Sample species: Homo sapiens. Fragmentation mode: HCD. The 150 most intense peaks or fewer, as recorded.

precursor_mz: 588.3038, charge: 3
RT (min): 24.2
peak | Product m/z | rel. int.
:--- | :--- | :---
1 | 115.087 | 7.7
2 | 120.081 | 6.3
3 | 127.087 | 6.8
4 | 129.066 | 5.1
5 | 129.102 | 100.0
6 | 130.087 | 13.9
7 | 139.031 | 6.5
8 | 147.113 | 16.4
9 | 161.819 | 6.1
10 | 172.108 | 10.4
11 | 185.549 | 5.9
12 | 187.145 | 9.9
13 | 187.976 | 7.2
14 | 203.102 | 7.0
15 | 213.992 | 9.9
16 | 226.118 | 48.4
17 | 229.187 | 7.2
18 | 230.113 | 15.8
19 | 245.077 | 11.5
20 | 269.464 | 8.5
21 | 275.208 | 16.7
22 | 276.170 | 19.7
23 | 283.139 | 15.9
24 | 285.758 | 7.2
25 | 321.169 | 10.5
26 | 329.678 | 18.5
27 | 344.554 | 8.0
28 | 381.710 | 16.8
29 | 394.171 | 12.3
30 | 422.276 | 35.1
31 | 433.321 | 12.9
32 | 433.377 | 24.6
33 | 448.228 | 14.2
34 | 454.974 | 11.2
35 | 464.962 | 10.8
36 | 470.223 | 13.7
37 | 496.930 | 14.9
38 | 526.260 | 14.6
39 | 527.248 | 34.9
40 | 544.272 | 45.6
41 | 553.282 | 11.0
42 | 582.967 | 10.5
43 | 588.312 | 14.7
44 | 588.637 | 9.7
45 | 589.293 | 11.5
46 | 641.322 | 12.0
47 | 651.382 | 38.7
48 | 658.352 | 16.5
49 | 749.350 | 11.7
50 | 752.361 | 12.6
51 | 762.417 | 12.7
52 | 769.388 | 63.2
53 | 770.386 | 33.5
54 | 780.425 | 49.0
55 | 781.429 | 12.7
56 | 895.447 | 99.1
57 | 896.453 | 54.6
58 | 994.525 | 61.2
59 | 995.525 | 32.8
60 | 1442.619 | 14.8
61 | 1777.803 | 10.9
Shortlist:
- KTEQGPQVDETQFKK: 0.99
Mods: none; Chemical formula: C76H123N21O27; Calculated mass: 1761.8897 Da; Bond coverage: 9 of 14; Protein: Aldehyde dehydrogenase, mitochondrial (ALDH2, P05091); Protein positions: 355-369
Annotated peaks:
F immonium	120.081
y1-H2O+	129.102
y1-NH3+	130.087
y1+	147.113
int(PQ)	226.118
int(TQ)	230.113
int(DE)	245.077
y2+	275.208
int(FK)	276.170
int(QGP)	283.139
b6++	321.169
y6-H2O++	381.710
y3+	422.276
y7++	448.228
b4-NH3+	470.223
b5-H2O+	526.260
b5-NH3+	527.248
b5+	544.272
y9-NH3++	553.282
b6+	641.322
y5+	651.382
b7-NH3+	752.361
y6-H2O+	762.417
b7+	769.388
b7+ iso1	770.386
y6+	780.425
y6+ iso1	781.429
y7+	895.447
y7+ iso1	896.453
y8+	994.525
y8+ iso1	995.525